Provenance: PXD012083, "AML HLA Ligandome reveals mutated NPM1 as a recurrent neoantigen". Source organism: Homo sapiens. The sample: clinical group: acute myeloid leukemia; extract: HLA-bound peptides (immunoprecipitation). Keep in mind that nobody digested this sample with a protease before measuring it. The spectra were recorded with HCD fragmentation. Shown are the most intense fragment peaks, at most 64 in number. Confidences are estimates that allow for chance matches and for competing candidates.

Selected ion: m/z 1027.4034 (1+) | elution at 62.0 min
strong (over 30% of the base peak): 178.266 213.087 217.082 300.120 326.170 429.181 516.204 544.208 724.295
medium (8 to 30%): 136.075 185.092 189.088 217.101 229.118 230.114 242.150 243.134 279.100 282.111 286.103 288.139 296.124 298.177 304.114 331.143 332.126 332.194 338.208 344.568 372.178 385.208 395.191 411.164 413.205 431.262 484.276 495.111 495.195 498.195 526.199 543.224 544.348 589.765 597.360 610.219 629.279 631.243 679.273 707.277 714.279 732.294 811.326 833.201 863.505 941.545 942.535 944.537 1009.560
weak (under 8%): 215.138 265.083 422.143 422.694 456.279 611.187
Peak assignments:
296.124 y2+
724.295 y6+
811.326 y7+
217.082 b2+
304.114 b3+
629.279 b6+
732.294 b7+
495.195 y4-NH3+
610.219 y5-NH3+
707.277 y6-NH3+
714.279 b7-H2O+
189.088 a2+
136.075 imm(Y)
Leading candidate: SESPDLCNY
Confidence: 0.99
Modifications: none
Precursor error: -0.3 ppm
Matched intensity: 17%
Bond coverage: 4 of 8
From protein: Membrane-spanning 4-domains subfamily A member 3 (MS4A3, Q96HJ5)
Measured neutral mass: 1026.396 Da